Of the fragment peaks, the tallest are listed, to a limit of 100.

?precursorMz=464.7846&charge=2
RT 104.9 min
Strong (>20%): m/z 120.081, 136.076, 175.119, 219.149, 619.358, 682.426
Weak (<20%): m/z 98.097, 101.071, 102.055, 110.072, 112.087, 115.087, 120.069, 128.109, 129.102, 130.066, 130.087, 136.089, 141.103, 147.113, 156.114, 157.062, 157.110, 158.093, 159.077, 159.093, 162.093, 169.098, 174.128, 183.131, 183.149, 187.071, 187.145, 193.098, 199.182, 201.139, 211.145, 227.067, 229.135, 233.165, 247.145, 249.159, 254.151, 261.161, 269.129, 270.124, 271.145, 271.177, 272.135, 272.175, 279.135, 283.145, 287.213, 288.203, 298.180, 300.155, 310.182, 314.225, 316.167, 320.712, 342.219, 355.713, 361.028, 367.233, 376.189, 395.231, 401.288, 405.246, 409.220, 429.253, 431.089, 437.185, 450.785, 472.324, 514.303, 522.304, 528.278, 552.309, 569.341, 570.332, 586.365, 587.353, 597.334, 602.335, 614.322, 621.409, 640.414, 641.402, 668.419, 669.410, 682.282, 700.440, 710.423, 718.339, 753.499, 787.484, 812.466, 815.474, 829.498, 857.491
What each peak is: 175.119 is y1; 288.203 is y2; 401.288 is y3; 472.324 is y4; 569.341 is y5; 682.426 is y6; 829.498 is y7; 247.145 is b2; 528.278 is b5; 157.110 is y1-H2O; 158.093 is y1-NH3; 271.177 is y2-NH3; 812.466 is y7-NH3; 229.135 is b2-H2O; 342.219 is b3-H2O; 219.149 is a2; 233.165 is internal FL-CO; 261.161 is internal FL; 395.231 is internal LD[-18.0106]AL; 112.087 is imm R-NH3; 120.081 is imm F
Peptide call: VFLD[-18.0106]ALLR
Chance of being right: 85%
Alternative assignments: none of these, 15%
Calculated monoisotopic mass: 927.5542 Da
Precursor mass error: +0.5 ppm
Explained intensity: 49%
Backbone bonds with an ion: 7 of 7

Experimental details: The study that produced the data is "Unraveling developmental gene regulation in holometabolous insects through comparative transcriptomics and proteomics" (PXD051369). Species: Bombyx mori. Recorded for this sample: material: whole animal; time: egg, freshly laid (white); stage: egg. Cleaved with trypsin. Tandem mass spectra were obtained on Orbitrap Exploris 480 by means of HCD fragmentation.